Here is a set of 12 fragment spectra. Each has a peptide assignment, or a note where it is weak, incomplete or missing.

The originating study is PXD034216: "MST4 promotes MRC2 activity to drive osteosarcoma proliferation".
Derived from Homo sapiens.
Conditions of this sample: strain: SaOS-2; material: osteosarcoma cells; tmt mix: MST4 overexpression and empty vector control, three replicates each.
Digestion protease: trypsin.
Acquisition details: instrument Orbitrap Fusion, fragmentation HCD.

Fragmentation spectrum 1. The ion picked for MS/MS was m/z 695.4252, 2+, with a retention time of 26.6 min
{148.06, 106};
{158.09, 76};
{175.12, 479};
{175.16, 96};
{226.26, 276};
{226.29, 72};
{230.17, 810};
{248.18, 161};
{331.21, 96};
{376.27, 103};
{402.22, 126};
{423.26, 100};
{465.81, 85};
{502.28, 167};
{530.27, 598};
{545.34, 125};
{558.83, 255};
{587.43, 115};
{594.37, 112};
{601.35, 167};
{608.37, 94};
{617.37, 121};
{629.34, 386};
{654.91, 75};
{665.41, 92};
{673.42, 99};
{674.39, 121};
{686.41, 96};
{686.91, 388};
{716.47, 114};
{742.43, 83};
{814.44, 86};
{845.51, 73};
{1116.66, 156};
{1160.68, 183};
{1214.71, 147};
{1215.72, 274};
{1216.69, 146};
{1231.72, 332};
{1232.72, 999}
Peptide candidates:
* [TMT6plex]-K[TMT6plex]EELTGVR (firm)
Mods: a TMT 6/10/11-plex tag on the N-terminus and a TMT 6/10/11-plex tag on K1 | Elemental formula: C55[13C]8H110N14[15N]2O18 | Calculated monoisotopic mass: 1388.8393 Da | Precursor error: -2.5 ppm | Protein match: Nucleolar pre-ribosomal-associated protein 1 (URB1, O60287) | Taxon: Homo sapiens
What each peak is: 158.09: y(1)-NH3 | 175.12: y(1) | 230.17: tag ion | 331.21: y(3) | 402.22: y(7)++ | 545.34: y(5) | 558.83: b(6)++ | 587.43: b(1) | 608.37: b(7)++ | 686.41: prec-H2O++ | 686.91: prec-NH3++ | 716.47: b(2) | 845.51: b(3) | 1116.66: b(6)

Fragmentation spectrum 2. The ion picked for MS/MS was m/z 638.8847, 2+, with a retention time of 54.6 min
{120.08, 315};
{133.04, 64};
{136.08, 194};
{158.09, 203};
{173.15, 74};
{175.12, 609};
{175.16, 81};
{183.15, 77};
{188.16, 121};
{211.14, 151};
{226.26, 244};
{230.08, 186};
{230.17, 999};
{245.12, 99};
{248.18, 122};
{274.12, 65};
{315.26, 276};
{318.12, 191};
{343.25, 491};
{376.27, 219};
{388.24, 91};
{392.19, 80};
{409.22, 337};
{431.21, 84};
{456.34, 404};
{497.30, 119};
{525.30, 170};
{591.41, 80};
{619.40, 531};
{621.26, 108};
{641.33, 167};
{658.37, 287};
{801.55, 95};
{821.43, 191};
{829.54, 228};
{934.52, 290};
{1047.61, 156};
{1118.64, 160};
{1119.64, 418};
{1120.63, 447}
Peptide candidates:
* [TMT6plex]-LIYPLLC[Carbamidomethyl]R (firm)
Mods: a TMT 6/10/11-plex tag on the N-terminus and carbamidomethylation on C7 | Elemental formula: C57[13C]4H102N13[15N]O13S | Calculated monoisotopic mass: 1275.7576 Da | Precursor error: -2.2 ppm | Protein match: S1 RNA-binding domain-containing protein 1 (SRBD1, Q8N5C6) | Taxon: Homo sapiens
What each peak is: 133.04: immonium C(cam) | 136.08: immonium Y | 158.09: y(1)-NH3 | 175.12: y(1) | 183.15: internal PL-CO | 211.14: internal PL | 230.17: tag ion | 274.12: internal LC[Carbamidomethyl] | 315.26: a(1) | 318.12: y(2)-NH3 | 343.25: b(1) | 431.21: y(3)-NH3 | 456.34: b(2) | 591.41: a(3) | 619.40: b(3) | 658.37: y(5) | 821.43: y(6) | 829.54: b(5) | 934.52: y(7)

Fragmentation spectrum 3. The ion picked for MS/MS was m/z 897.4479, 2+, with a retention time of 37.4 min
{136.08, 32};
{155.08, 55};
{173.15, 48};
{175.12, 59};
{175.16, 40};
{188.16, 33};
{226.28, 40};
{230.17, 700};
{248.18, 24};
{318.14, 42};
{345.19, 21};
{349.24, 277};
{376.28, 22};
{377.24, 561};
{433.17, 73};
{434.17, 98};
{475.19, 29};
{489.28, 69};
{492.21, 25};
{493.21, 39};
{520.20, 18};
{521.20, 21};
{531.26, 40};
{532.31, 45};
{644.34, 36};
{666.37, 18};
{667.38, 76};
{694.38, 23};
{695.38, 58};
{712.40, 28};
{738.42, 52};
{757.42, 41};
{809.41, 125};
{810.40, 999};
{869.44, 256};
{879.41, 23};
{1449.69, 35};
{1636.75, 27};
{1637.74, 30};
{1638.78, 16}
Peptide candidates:
* [TMT6plex]-DGEILASGSMDNTVR (good)
Mods: a TMT 6/10/11-plex tag on the N-terminus | Elemental formula: C70[13C]4H125N20[15N]O28S | Calculated monoisotopic mass: 1792.8828 Da | Precursor error: -0.9 ppm | Protein match: Transcription initiation factor TFIID subunit 5 (TAF5, Q15542) | Taxon: Homo sapiens
What each peak is: 175.12: y(1) | 230.17: tag ion | 345.19: b(1) | 475.19: y(9)-NH3++ | 489.28: y(4) | 531.26: b(3) | 644.34: b(4) | 757.42: b(5) | 879.41: y(8) | 1449.69: y(14)

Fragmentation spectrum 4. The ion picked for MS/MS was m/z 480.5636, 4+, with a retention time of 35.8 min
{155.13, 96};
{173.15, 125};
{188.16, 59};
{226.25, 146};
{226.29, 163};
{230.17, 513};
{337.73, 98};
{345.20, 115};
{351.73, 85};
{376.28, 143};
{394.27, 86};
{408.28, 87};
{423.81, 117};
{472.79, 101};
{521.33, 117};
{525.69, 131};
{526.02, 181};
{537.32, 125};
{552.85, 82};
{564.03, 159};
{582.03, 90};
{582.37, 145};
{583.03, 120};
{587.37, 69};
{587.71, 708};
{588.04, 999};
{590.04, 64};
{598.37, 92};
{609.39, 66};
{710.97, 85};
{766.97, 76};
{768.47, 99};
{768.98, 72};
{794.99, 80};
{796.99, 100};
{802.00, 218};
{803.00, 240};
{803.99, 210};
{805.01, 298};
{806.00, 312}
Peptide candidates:
* [TMT6plex]-DK[TMT6plex]IEELK[TMT6plex]K[TMT6plex] (firm)
Mods: a TMT 6/10/11-plex tag on the N-terminus, a TMT 6/10/11-plex tag on K2, a TMT 6/10/11-plex tag on K7 and a TMT 6/10/11-plex tag on K8 | Elemental formula: C76[13C]16H159N15[15N]4O23 | Calculated monoisotopic mass: 1918.2274 Da | Precursor error: -1.1 ppm | Protein match: Ankyrin repeat and KH domain-containing protein 1 (ANKHD1, Q8IWZ3) | Taxon: Homo sapiens
What each peak is: 230.17: tag ion | 345.20: b(1) | 351.73: b(2)++ | 376.28: y(1) | 408.28: b(3)++ | 423.81: y(3)++ | 472.79: b(4)++ | 525.69: y(7)+++ | 526.02: y(7)+++ 13C | 537.32: b(5)++ | 552.85: y(5)++

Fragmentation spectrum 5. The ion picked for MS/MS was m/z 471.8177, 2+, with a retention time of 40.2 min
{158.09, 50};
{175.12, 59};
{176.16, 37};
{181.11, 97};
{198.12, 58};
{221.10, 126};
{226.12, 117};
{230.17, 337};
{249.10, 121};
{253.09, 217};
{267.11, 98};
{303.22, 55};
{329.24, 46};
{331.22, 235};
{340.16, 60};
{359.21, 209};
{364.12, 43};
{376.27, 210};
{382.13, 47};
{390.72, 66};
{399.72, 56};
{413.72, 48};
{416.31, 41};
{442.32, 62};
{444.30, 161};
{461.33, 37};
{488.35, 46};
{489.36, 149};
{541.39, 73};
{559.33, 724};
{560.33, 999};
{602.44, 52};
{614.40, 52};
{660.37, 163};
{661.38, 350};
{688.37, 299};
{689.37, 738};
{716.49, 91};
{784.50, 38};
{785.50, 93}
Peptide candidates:
* [TMT6plex]-VLVLGGR (tentative)
* [TMT6plex]-VLVGGLR (speculative)
What each peak is, assuming the first: 158.09: y(1)-NH3 | 175.12: y(1) | 230.17: tag ion | 329.24: b(1) | 442.32: b(2) | 541.39: b(3) | 614.40: y(6)

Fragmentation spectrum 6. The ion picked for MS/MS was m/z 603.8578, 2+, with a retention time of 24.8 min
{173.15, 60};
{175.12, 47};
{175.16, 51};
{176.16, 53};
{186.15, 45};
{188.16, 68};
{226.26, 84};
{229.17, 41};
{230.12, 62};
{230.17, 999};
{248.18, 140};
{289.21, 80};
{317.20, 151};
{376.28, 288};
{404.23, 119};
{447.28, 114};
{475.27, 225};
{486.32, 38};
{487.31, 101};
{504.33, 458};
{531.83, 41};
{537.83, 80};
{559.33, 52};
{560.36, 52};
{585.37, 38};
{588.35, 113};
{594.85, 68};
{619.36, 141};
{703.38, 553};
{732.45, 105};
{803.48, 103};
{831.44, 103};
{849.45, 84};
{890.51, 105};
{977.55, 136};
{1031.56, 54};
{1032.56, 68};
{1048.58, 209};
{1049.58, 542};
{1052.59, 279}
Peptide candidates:
* [TMT6plex]-SSALDQK[TMT6plex] (firm)
Mods: a TMT 6/10/11-plex tag on the N-terminus and a TMT 6/10/11-plex tag on K7 | Elemental formula: C46[13C]8H93N11[15N]2O17 | Calculated monoisotopic mass: 1205.7021 Da | Precursor error: -0.9 ppm | Protein match: Msx2-interacting protein (SPEN, Q96T58) | Taxon: Homo sapiens
What each peak is: 230.17: tag ion | 289.21: a(1) | 317.20: b(1) | 376.28: y(1) | 404.23: b(2) | 447.28: a(3) | 475.27: b(3) | 487.31: y(2)-NH3 | 504.33: y(2) | 560.36: a(4) | 588.35: b(4) | 594.85: prec-H2O++ | 619.36: y(3) | 703.38: b(5) | 732.45: y(4) | 803.48: y(5) | 831.44: b(6) | 890.51: y(6)

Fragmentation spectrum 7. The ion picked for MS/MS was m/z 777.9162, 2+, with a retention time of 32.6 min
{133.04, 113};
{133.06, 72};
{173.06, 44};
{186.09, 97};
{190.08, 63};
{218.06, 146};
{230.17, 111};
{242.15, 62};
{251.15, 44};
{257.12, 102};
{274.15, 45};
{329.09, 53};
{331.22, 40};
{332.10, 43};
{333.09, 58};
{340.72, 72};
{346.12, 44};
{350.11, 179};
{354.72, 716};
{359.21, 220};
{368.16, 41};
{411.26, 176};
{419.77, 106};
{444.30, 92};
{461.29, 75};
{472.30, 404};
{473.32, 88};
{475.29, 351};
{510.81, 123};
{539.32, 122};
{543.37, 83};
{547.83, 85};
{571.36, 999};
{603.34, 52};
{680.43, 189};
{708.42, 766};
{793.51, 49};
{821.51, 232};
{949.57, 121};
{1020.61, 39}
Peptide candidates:
* [TMT6plex]-QEMEAYTPK[TMT6plex] (tentative)
What each peak is: 230.17: tag ion

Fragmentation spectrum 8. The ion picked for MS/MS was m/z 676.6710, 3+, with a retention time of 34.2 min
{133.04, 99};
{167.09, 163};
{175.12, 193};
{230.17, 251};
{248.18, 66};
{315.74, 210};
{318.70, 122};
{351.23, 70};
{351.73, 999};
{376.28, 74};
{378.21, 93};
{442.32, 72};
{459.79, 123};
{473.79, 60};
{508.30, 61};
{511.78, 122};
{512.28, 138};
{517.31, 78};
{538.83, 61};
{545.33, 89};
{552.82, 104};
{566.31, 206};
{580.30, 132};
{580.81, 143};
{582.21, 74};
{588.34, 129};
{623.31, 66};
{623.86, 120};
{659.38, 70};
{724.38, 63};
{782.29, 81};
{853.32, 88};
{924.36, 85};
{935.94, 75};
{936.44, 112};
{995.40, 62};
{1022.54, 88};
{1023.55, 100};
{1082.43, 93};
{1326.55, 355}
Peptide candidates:
* [TMT6plex]-K[TMT6plex]DPFSAAAAEC[Carbamidomethyl]SC[Carbamidomethyl]R (firm)
Mods: a TMT 6/10/11-plex tag on the N-terminus, a TMT 6/10/11-plex tag on K1, carbamidomethylation on C11 and carbamidomethylation on C13 | Elemental formula: C79[13C]8H140N22[15N]2O27S2 | Calculated monoisotopic mass: 2026.9970 Da | Precursor error: -2.9 ppm | Protein match: Glutathione hydrolase 7 (GGT7, Q9UJ14) | Taxon: Homo sapiens
What each peak is: 133.04: immonium C(cam) | 175.12: y(1) | 230.17: tag ion | 351.73: b(2)++ | 473.79: b(4)++ | 508.30: b(5)-H2O++ | 517.31: b(5)++ | 552.82: b(6)++ | 582.21: y(4) | 588.34: b(7)++ | 623.86: b(8)++ | 659.38: b(9)++ | 782.29: y(6) | 853.32: y(7) | 924.36: y(8) | 995.40: y(9) | 1082.43: y(10) | 1326.55: y(12)

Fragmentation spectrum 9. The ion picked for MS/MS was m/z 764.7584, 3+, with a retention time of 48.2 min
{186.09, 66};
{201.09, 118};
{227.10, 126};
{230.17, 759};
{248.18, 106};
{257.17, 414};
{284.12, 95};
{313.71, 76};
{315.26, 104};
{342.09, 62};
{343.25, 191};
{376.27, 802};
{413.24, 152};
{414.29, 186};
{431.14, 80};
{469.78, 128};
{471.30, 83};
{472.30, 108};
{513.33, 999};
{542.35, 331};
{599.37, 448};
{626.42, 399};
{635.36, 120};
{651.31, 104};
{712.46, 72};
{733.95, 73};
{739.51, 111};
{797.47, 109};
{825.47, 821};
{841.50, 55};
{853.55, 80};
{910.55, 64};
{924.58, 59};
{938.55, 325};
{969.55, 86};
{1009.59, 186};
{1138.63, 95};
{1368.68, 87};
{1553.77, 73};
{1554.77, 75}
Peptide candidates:
* [TMT6plex]-LAQGPELAEDDANLLHK[TMT6plex] (firm)
Mods: a TMT 6/10/11-plex tag on the N-terminus and a TMT 6/10/11-plex tag on K17 | Elemental formula: C95[13C]8H168N24[15N]2O32 | Calculated monoisotopic mass: 2291.2527 Da | Precursor error: +0.3 ppm | Protein match: Actin-binding protein WASF1 (WASF1, Q92558) | Taxon: Homo sapiens
What each peak is: 186.09: internal QG | 201.09: internal AE | 227.10: internal PE | 230.17: tag ion | 257.17: y(2)++ | 284.12: internal GPE | 313.71: y(3)++ | 315.26: a(1) | 343.25: b(1) | 376.27: y(1) | 414.29: b(2) | 431.14: internal AEDD | 513.33: y(2) | 542.35: b(3) | 599.37: b(4) | 626.42: y(3) | 739.51: y(4) | 797.47: a(6) | 825.47: b(6) | 853.55: y(5) | 910.55: a(7) | 924.58: y(6) | 938.55: b(7) | 1009.59: b(8) | 1138.63: b(9) | 1368.68: b(11) | 1553.77: b(13) | 1554.77: b(13) 13C

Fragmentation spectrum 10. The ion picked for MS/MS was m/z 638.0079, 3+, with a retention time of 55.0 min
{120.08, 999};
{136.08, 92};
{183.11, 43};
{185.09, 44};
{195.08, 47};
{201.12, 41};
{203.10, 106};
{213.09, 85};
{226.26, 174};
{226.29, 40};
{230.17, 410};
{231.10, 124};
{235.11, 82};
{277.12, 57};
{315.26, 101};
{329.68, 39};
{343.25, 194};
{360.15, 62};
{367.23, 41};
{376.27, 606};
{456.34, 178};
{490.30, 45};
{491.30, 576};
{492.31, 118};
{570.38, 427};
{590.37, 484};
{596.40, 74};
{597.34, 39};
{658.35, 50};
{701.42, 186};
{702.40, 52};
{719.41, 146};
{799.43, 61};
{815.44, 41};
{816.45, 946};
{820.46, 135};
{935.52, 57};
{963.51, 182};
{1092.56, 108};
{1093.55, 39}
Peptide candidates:
* [TMT6plex]-ILNMDFETEVDK[TMT6plex] (firm)
Mods: a TMT 6/10/11-plex tag on the N-terminus and a TMT 6/10/11-plex tag on K12 | Elemental formula: C79[13C]8H140N16[15N]2O27S | Calculated monoisotopic mass: 1911.0065 Da | Precursor error: -2.4 ppm | Protein match: Probable ATP-dependent RNA helicase DDX47 (DDX47, Q9H0S4) | Taxon: Homo sapiens
What each peak is: 120.08: immonium F | 203.10: internal ET-CO | 213.09: internal ET-H2O | 230.17: tag ion | 231.10: internal ET | 277.12: internal FE | 315.26: a(1) | 343.25: b(1) | 376.27: y(1) | 456.34: b(2) | 491.30: y(2) | 570.38: b(3) | 590.37: y(3) | 701.42: b(4) | 719.41: y(4) | 799.43: b(5)-NH3 | 816.45: b(5) | 820.46: y(5) | 935.52: a(6) | 963.51: b(6) | 1092.56: b(7)

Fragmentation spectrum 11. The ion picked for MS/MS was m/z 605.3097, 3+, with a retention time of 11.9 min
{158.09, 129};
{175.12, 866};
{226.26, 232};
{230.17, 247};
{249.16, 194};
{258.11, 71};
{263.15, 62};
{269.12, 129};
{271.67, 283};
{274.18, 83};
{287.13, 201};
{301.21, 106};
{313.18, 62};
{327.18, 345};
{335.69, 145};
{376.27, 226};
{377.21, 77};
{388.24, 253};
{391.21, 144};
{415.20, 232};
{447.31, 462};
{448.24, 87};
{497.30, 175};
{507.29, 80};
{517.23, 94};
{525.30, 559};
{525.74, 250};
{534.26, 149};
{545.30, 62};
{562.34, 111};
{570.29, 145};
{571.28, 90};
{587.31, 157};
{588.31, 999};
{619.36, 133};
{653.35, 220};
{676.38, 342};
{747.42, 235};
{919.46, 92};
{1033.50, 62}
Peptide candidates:
* [TMT6plex]-ASHQQNGDAGGDAK[TMT6plex] (firm)
Mods: a TMT 6/10/11-plex tag on the N-terminus and a TMT 6/10/11-plex tag on K14 | Elemental formula: C68[13C]8H122N22[15N]2O27 | Calculated monoisotopic mass: 1812.9120 Da | Precursor error: -2.6 ppm | Protein match: Pseudouridylate synthase RPUSD2 (RPUSD2, Q8IZ73) | Taxon: Homo sapiens
What each peak is: 230.17: tag ion | 263.15: b(3)++ | 301.21: b(1) | 327.18: b(4)++ | 376.27: y(1) | 388.24: b(2) | 391.21: b(5)++ | 447.31: y(2) | 497.30: a(3) | 507.29: b(3)-H2O | 525.30: b(3) | 525.74: b(8)-NH3++ | 534.26: b(8)++ | 562.34: y(3) | 619.36: y(4) | 653.35: b(4) | 676.38: y(5) | 747.42: y(6) | 919.46: y(8) | 1033.50: y(9)

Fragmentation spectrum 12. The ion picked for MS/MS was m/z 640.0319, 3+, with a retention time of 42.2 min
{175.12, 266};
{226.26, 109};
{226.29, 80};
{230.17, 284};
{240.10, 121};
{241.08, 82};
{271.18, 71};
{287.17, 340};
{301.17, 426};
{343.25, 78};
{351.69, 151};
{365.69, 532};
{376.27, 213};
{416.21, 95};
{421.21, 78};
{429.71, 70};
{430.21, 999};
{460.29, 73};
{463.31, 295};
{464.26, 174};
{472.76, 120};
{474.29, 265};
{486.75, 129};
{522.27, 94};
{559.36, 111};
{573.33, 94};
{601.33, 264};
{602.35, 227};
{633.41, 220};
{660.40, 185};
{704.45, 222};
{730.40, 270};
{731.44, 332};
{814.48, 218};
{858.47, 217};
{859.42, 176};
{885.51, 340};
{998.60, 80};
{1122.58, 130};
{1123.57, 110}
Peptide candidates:
* [TMT6plex]-LMQQQQEVAGLSK[TMT6plex] (firm)
Mods: a TMT 6/10/11-plex tag on the N-terminus and a TMT 6/10/11-plex tag on K13 | Elemental formula: C77[13C]8H146N20[15N]2O25S | Calculated monoisotopic mass: 1917.0759 Da | Precursor error: -1.1 ppm | Protein match: Transcription intermediary factor 1-alpha (TRIM24, O15164) | Taxon: Homo sapiens
What each peak is: 230.17: tag ion | 343.25: b(1) | 376.27: y(1) | 463.31: y(2) | 474.29: b(2) | 559.36: y(3)-NH3 | 602.35: b(3) | 633.41: y(4) | 704.45: y(5) | 730.40: b(4) | 858.47: b(5)